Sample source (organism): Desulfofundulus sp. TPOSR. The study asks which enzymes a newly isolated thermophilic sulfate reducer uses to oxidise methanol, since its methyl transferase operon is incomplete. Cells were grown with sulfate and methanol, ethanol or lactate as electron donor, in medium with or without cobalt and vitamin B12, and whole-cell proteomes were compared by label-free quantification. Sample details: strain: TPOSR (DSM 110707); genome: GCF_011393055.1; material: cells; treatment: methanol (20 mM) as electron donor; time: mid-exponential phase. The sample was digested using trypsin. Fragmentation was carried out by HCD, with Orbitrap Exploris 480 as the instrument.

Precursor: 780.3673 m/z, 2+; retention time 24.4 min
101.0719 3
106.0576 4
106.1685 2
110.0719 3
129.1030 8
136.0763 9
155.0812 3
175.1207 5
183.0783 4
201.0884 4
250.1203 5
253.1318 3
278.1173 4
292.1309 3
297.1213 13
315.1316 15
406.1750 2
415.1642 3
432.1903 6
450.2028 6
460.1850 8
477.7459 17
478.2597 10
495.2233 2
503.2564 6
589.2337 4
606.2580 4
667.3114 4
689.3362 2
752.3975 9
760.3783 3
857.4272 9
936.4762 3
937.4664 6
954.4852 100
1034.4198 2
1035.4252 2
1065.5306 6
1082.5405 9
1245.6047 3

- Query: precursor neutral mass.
  It comes to 1558.720 Da, via (m/z − 1.00728) × 2.

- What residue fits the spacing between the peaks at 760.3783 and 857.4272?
  The spacing comes out at 97.0489. That corresponds to proline (P), residue mass 97.0528.

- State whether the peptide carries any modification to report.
  Nope.

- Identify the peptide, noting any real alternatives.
  EANYQPPAWGEAAR
ID confidence: 0.99
Alternative assignments: none

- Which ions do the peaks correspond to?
  Imm-Q (101.0719) | Imm-Y (136.0763) | y1 (175.1207) | b2-18 (183.0783) | b2 (201.0884) | int NY-28 (250.1203) | int NY (278.1173) | int YQ (292.1309) | b3-18 (297.1213) | b3 (315.1316) | int NYQ (406.1750) | b4-18 (460.1850) | y9^2+ (477.7459) | y5 (503.2564) | b5-17 (589.2337) | b5 (606.2580) | y6 (689.3362) | y7 (760.3783) | y8 (857.4272) | y9-18 (936.4762) | y9-17 (937.4664) | y9 (954.4852) | y10-17 (1065.5306) | y10 (1082.5405) | y11 (1245.6047)

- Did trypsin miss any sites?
  None present.

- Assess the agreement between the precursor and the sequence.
  From the calculated m/z, 780.3655, an error of +2.3 ppm follows.